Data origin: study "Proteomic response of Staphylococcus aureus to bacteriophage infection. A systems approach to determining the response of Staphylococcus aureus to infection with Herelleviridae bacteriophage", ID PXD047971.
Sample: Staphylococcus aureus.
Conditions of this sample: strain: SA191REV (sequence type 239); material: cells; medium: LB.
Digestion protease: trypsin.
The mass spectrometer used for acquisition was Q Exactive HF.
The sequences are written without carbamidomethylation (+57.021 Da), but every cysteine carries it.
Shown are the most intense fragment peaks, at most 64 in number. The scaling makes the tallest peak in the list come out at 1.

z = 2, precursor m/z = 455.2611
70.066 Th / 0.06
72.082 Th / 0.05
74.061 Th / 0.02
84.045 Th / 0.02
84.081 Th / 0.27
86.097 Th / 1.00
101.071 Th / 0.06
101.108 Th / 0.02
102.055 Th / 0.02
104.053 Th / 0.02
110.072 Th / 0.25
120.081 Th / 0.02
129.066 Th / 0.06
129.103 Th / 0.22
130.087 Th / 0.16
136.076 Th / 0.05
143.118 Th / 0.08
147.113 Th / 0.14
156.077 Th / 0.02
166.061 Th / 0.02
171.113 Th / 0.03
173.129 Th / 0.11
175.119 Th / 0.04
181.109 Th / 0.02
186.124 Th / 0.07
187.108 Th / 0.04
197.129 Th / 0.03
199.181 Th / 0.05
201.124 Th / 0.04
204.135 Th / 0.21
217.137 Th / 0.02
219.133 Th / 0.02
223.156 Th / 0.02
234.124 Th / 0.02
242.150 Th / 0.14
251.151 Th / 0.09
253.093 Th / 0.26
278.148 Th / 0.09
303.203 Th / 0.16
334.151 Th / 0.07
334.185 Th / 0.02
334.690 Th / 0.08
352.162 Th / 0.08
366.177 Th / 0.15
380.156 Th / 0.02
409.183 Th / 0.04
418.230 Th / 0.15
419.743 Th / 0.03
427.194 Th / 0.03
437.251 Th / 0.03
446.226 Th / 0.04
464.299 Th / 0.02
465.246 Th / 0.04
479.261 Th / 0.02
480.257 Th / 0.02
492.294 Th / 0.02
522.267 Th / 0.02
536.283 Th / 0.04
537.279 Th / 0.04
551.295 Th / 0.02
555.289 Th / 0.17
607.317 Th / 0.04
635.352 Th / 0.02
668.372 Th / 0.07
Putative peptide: AGLLHDVGK - high
Modifications: none; Calculated mass: 908.5080 Da; Mass error: -0.3 ppm; Bond coverage: 8 of 8; Protein match: Ribonuclease Y (rny, P67277); Observed mass: 908.508 Da
Annotated peaks:
86.097,L/I immonium
84.081,K-NH3 immonium
253.093,internal-HD
110.072,H immonium
129.103,y1-H2O+
204.135,y2+
555.289,y5+
130.087,y1-NH3+
303.203,y3+
418.230,y4+
366.177,internal-LHD
147.113,y1+
242.150,b3+
278.148,y5++
251.151,internal-LH
143.118,internal-GL-CO
352.162,internal-HDV
334.690,y6++
186.124,y2-H2O+
668.372,y6+
129.066,b2+
101.071,a2+
72.082,V immonium
187.108,y2-NH3+
465.246,internal-LHDV
537.279,y5-H2O+
409.183,internal-HDVG
607.317,b6+
171.113,internal-GL
419.743,y8++
223.156,internal-LH-CO
479.261,internal-LLHD
101.108,K immonium
492.294,b5+
464.299,a5+